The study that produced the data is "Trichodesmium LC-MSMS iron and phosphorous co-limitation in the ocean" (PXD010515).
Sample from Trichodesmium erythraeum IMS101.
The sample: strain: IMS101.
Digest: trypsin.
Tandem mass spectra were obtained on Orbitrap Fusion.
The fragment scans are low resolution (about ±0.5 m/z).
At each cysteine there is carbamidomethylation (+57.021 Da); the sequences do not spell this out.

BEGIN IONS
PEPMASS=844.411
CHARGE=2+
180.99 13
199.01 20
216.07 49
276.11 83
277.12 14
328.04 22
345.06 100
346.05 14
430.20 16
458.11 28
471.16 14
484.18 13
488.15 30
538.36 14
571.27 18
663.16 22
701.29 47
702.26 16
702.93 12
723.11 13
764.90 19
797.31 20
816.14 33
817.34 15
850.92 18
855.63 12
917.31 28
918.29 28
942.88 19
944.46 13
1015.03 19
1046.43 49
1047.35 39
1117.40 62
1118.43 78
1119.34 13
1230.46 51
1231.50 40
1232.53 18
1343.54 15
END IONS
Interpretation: SQEILAETDVNPDTR (99%)
Molecular formula: C69H114N20O29 | Monoisotopic mass: 1686.8061 Da | Intensity explained: 68% | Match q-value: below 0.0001 | Protein match: Small ribosomal subunit protein uS13 (rpsM, Q110C9) | Position in protein: 30-44 | Observed mass: 1686.807 Da | Residues the ladder does not order: S1-Q2, V10-N11, P12-D13, T14-R15
Peak labels:
199.01: b2-NH3
216.07: b2
276.11: y2
328.04: b3-NH3
345.06: b3
430.20: a4
458.11: b4
471.16: y4-NH3
488.15: y4
571.27: b5
701.29: y6
702.26: y6 isotope
816.14: y7
817.34: y7 isotope
917.31: y8
1046.43: y9
1047.35: y9 isotope
1117.40: y10
1230.46: y11
1231.50: y11 isotope
1343.54: y12